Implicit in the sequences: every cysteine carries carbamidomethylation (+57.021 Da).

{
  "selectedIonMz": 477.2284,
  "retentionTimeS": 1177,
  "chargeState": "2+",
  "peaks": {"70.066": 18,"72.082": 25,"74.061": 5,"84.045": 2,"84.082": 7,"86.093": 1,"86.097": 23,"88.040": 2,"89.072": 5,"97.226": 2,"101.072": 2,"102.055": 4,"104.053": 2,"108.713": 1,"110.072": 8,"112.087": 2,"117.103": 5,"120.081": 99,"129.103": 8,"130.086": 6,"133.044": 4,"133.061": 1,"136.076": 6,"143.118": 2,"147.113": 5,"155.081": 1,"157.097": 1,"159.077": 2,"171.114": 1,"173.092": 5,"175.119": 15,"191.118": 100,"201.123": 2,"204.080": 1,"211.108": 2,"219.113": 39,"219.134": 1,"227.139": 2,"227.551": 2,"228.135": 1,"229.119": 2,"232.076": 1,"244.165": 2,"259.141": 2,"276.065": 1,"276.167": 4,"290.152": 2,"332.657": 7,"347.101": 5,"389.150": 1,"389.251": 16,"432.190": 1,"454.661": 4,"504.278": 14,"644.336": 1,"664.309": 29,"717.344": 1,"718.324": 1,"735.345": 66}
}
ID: AFACDLTR
Conf.: 99%
Modified residues: only the fixed ones
Formula: C40H64N12O13S
Precursor error: -1.5 ppm
Explained intensity: 76%
Cleavages seen: 6 of 7
Neutral mass: 952.442 Da
Identified fragments: 175.119 (y1) | 276.167 (y2) | 389.251 (y3) | 504.278 (y4) | 664.309 (y5) | 332.657 (y5^2) | 735.345 (y6) | 219.113 (b2) | 290.152 (b3) | 259.141 (y2-NH3) | 718.324 (y6-NH3) | 191.118 (a2) | 201.123 (internal-DL-CO) | 204.080 (internal-AC-CO) | 229.119 (internal-DL) | 232.076 (internal-AC) | 276.065 (internal-CD) | 347.101 (internal-ACD) | 389.150 (internal-CDL) | 74.061 (imm(T)) | 86.097 (imm(L/I)) | 88.040 (imm(D)) | 112.087 (imm(R-NH3)) | 120.081 (imm(F)) | 133.044 (imm(C(cam)))

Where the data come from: This one is from Myxococcus xanthus DK 1622. The study asks how PilY1 and four minor pilins contribute to type IVa pilus extension in Myxococcus xanthus. Label-free proteomics was used on whole-cell extracts of cells grown on CTT agar and on pull-downs of tagged PilY1.3 or PilW3 against tagged GFP controls, to find interaction partners within the pilus machine. The sample: strain: DK1622 derivative. Peptides were produced with trypsin as the protease. Measurements were performed with Q Exactive as the instrument.